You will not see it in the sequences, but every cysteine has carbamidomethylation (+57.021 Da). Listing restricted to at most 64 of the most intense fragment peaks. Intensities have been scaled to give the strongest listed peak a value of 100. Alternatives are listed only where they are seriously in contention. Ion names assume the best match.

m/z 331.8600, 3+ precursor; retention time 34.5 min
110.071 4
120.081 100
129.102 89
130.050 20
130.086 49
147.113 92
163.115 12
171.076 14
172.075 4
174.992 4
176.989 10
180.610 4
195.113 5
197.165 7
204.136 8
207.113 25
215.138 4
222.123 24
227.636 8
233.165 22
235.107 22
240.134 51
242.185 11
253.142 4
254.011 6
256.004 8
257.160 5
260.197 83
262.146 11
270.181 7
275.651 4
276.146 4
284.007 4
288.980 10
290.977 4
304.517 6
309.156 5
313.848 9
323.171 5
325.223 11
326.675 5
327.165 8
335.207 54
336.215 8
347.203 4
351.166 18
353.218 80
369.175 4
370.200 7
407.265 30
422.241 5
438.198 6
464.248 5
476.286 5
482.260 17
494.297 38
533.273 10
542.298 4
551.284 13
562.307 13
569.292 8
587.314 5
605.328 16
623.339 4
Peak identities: y1 = 147.113, y2 = 260.197, y3 = 407.265, y3++ = 204.136, y4 = 494.297, y5 = 623.339, y1-H2O = 129.102, y1-NH3 = 130.086, y2-H2O = 242.185, y4-H2O = 476.286, y5-H2O = 605.328, b2-H2O = 240.134, b3-H2O = 353.218, b4-H2O = 482.260, b5-H2O = 569.292, internal SF-CO = 207.113, internal SF = 235.107, imm F = 120.081
Proposed peptide: EKLESFIK
Probability correct: 0.99
Could also be: -
Formula: C46H76N10O14
Calculated mass: 992.5542 Da
Precursor error: +3.9 ppm
Intensity explained: 64%
Bond coverage: 5 of 7
From protein: Protein-L-isoaspartate O-methyltransferase domain-containing protein 1 (PCMTD1, Q96MG8)
Protein positions: 123-130
Protein's organism: Homo sapiens
Neutral mass: 992.558 Da
Residues whose order the peaks leave open: E1-L3

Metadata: This one is from Homo sapiens. The sample was digested using trypsin. MS/MS fragmentation: HCD.